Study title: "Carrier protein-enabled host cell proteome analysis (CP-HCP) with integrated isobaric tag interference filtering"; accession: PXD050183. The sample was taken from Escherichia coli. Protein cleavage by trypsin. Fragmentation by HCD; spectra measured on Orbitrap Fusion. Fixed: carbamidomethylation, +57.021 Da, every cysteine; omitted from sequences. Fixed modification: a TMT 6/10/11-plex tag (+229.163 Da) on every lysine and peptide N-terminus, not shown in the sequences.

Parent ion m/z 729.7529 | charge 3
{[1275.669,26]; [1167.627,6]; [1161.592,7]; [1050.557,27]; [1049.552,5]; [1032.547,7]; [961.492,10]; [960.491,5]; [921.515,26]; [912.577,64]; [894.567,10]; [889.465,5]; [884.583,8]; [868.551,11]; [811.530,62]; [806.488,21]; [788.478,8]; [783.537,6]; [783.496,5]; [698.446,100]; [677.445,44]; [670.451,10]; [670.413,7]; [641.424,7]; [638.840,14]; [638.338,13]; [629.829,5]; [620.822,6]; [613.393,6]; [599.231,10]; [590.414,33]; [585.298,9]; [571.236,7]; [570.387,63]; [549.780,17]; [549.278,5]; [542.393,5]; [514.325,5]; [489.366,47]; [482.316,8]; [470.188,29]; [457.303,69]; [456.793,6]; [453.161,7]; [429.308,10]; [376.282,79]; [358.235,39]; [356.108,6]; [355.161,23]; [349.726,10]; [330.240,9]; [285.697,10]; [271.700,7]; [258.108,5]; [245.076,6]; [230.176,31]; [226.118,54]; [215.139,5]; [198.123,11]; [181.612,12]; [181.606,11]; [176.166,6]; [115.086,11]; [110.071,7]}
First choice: QVIQLTPQEDESTLK
ID confidence: firm
Elemental formula: C90[13C]8H165N21[15N]2O32 | Cleavages seen: 13 of 14 | Source protein: Ecotin (eco, Q8XE46) | Order not fixed by the main ion series: P7-Q8
Ions assigned: y1 (376.282); y2 (489.366); y3 (590.414); y4 (677.445); y5 (806.488); y6 (921.515); y7 (1050.557); y9 (1275.669); y9^2 (638.338); b1 (358.235); b2 (457.303); b3 (570.387); b4 (698.446); b5 (811.530); b6 (912.577); y5-H2O (788.478); y7-H2O (1032.547); y8-NH3 (1161.592); y9-NH3^2 (629.829); b6-H2O (894.567); a1 (330.240); a2 (429.308); a3 (542.393); a4 (670.451); a5 (783.537); a6 (884.583); int. PQ-CO (198.123); int. LT (215.139); int. PQ (226.118); int. ED (245.076); int. QE (258.108); y9^2 13C (638.840)